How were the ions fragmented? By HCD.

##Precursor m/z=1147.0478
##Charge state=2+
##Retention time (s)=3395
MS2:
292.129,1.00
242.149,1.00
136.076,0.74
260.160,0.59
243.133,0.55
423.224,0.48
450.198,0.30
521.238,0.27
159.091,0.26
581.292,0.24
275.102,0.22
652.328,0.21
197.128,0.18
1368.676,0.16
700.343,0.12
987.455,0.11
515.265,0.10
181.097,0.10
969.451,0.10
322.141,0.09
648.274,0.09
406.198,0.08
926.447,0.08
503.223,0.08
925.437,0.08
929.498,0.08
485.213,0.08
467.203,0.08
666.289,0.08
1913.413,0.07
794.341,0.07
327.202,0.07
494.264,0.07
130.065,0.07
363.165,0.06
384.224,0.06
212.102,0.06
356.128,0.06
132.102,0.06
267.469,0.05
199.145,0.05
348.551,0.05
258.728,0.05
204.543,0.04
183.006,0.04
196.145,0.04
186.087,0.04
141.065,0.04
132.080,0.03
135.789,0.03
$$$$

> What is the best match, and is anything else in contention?
1) VVQGMGQGTEGPGAVSWASAYQL [99%]

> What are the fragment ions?
132.10	y1
136.08	imm Y
159.09	imm W
186.09	internal QG
199.15	b2
212.10	internal GPG
242.15	y2-H2O
243.13	y2-NH3
260.16	y2
292.13	internal YQ
322.14	internal SAY
327.20	b3
363.17	internal AYQ
384.22	b4
406.20	y3-NH3
423.22	y3
450.20	internal SAYQ
494.26	y4
515.27	b5
581.29	y5
652.33	y6
700.34	b7
925.44	y8
926.45	y8 isotope
969.45	b10-H2O
987.46	b10

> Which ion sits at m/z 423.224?
For m/z 423.224, the assignment is y3: the last 3 residues (YQL), charge 1+.

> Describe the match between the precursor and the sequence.
The theoretical value, m/z 1147.0495, yields a relative error of -1.5 ppm.

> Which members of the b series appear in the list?
b2, b3, b4, b5, b7 and b10.

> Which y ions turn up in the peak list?
y1, y2, y3, y4, y5, y6 and y8.